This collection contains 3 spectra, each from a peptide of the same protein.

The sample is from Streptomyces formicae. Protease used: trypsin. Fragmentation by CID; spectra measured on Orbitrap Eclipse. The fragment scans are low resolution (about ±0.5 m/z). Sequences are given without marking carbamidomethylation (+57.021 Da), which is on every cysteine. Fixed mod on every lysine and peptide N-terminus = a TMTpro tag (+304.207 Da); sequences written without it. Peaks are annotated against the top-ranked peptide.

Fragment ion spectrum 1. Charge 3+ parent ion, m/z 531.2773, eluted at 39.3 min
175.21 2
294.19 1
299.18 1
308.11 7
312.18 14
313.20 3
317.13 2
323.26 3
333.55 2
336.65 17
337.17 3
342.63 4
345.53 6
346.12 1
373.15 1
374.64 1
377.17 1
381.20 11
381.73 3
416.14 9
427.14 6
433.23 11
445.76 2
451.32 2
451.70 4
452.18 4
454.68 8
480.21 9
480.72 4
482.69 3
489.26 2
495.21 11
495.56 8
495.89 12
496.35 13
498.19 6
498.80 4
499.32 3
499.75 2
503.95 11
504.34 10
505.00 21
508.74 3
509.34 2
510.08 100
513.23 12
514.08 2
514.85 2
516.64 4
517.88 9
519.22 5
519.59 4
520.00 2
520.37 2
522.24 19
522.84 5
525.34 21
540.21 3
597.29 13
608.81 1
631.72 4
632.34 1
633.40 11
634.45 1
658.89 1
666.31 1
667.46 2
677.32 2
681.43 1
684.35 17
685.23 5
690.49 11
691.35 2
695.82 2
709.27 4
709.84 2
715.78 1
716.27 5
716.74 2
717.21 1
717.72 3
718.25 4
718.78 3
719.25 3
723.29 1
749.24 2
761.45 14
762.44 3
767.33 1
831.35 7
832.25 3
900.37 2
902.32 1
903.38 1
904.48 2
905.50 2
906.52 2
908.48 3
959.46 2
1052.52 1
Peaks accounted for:
312.18: y2+
427.14: y3+
540.21: y4+
597.29: y5+
684.35: y6+
831.35: y7+
416.14: y7++
451.70: y8++
959.46: y9+
480.21: y9++
433.23: b2+
633.40: b4+
690.49: b5+
761.45: b6+
381.20: b6++
908.48: b7+
454.68: b7++
517.88: b9-H2O++
504.34: a3+
525.34: prec-H2O+++
634.45: b4+ 13C
685.23: y6+ 13C
691.35: b5+ 13C
762.44: b6+ 13C
832.25: y7+ 13C
Suggested sequence: GAVTGAM(+15.99)SGIDHR
How sure: 99%

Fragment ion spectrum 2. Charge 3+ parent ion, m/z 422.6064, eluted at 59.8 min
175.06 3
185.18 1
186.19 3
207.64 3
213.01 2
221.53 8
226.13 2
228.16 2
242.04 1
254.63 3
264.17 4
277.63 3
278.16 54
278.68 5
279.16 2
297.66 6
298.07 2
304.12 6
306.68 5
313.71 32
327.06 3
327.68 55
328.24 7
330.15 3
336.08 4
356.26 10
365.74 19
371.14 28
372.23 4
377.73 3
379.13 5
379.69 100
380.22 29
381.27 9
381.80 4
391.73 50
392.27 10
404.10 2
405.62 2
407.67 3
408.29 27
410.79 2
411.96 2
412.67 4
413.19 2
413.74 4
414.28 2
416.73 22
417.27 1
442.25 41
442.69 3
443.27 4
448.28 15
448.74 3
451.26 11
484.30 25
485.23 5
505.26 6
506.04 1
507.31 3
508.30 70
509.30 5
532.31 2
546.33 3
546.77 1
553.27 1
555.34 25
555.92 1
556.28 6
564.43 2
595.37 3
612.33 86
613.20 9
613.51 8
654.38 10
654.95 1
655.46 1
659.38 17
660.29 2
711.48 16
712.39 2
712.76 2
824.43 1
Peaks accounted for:
175.06: y1+
371.14: y3+
484.30: y4+
612.33: y5+
306.68: y5++
711.48: y6+
356.26: y6++
442.25: b1+
221.53: b1++
555.34: b2+
278.16: b2++
654.38: b3+
327.68: b3++
391.73: b4++
448.28: b5++
546.33: b7++
416.73: prec-H2O+++
372.23: y3+ 13C
485.23: y4+ 13C
613.20: y5+ 13C
712.39: y6+ 13C
Suggested sequence: HLVQLPVR
How sure: 99%

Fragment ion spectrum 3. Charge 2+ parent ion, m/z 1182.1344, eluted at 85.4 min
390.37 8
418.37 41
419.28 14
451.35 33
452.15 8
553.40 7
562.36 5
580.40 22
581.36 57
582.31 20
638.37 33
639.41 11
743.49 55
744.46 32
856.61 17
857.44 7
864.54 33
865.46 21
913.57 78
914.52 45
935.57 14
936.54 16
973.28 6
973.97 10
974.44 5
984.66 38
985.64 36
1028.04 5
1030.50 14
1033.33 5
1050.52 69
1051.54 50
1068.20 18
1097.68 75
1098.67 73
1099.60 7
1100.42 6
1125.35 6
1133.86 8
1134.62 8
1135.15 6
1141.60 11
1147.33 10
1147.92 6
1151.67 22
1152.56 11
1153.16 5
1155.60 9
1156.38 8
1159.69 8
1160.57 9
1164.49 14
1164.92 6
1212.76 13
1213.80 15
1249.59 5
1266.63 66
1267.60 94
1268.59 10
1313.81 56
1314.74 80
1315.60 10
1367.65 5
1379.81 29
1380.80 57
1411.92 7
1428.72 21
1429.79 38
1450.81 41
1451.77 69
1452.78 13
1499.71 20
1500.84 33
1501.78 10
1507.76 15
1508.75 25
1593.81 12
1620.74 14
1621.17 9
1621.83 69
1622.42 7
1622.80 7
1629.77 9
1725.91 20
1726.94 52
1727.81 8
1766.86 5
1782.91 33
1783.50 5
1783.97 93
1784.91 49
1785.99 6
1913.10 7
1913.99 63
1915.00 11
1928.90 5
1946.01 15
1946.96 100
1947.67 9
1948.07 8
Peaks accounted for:
451.35: y1+
580.40: y2+
743.49: y3+
856.61: y4+
913.57: y5+
984.66: y6+
1097.68: y7+
1212.76: y8+
1313.81: y9+
1428.72: y10+
1499.71: y11+
1725.91: y13+
1782.91: y14+
1946.01: y15+
418.37: b1+
581.36: b2+
638.37: b3+
864.54: b5+
935.57: b6+
1050.52: b7+
1151.67: b8+
1266.63: b9+
1379.81: b10+
1450.81: b11+
1507.76: b12+
1783.97: b14+
1913.10: b15+
562.36: y2-H2O+
1411.92: y10-NH3+
390.37: a1+
553.40: a2+
419.28: b1+ 13C
452.15: y1+ 13C
582.31: b2+ 13C
639.41: b3+ 13C
744.46: y3+ 13C
857.44: y4+ 13C
865.46: b5+ 13C
914.52: y5+ 13C
1051.54: b7+ 13C
1152.56: b8+ 13C
1784.91: b14+ 13C
Suggested sequence: LYGPEADTDLAGLYEK
How sure: 99%

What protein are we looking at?
Putative cytochrome P450 (KY5_1426c, A0A291Q4Q3).

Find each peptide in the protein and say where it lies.
LYGPEADTDLAGLYEK (34-49), GAVTGAMSGIDHR (131-143), HLVQLPVR (413-420).

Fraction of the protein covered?
37/491 residues (8%).